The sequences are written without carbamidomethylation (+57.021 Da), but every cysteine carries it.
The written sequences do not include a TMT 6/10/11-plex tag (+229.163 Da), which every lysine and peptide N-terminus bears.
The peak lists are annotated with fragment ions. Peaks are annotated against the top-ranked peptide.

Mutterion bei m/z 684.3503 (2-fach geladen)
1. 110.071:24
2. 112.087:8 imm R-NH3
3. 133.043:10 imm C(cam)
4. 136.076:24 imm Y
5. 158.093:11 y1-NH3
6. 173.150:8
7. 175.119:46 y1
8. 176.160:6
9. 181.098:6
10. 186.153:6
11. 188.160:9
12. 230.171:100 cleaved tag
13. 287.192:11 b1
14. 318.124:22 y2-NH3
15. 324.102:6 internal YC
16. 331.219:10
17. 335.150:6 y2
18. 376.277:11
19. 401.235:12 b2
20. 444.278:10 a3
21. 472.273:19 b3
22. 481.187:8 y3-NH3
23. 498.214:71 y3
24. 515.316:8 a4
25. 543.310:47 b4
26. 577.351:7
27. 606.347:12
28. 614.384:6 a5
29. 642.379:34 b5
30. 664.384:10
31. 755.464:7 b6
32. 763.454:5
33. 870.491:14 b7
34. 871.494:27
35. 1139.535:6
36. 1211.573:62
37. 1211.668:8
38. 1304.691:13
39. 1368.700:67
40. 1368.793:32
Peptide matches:
  GNAAVLDYCR (prob. 0.99)
Protein match: ER membrane protein complex subunit 6 (EMC6, Q9BV81)
Protein's organism: Homo sapiens
Precursor neutral mass: 1366.686 Da
Residues whose order the peaks leave open: none

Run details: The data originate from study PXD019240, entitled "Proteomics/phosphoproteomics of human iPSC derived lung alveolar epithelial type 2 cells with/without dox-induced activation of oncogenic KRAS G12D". Taxonomy: Homo sapiens. Enzymatic digestion was performed using trypsin. For these measurements the instrument was Q Exactive HF-X. Fragment m/z values are singly charged equivalents where a charge could be assigned, and as recorded otherwise.